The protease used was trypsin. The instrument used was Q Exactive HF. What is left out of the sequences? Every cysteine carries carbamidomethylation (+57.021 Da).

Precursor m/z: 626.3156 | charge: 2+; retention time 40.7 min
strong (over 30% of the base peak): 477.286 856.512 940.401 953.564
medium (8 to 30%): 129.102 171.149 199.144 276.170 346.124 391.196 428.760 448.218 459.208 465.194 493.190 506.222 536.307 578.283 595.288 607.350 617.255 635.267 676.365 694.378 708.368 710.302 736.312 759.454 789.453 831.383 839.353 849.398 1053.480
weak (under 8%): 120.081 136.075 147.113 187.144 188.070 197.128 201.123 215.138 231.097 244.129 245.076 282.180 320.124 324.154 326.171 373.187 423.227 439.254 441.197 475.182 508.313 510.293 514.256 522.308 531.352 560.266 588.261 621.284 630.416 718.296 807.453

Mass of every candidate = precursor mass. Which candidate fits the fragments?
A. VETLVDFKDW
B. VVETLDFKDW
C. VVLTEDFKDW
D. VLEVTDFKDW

C, which is VVLTEDFKDW. Match counts for b and y ions: 4 for A, 6 for B, 8 for C and 4 for D.

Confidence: 0.99
Fragment annotation: immonium F = 120.081, a2 = 171.149, b2 = 199.144, y2 = 320.124, internal TED = 346.124, internal DFK = 391.196, y3 = 448.218, internal LTED = 459.208, internal TEDF = 493.190, internal DFKD = 506.222, y4 = 595.288, y5 = 710.302, y6 = 839.353, y7 = 940.401, y8 = 1053.480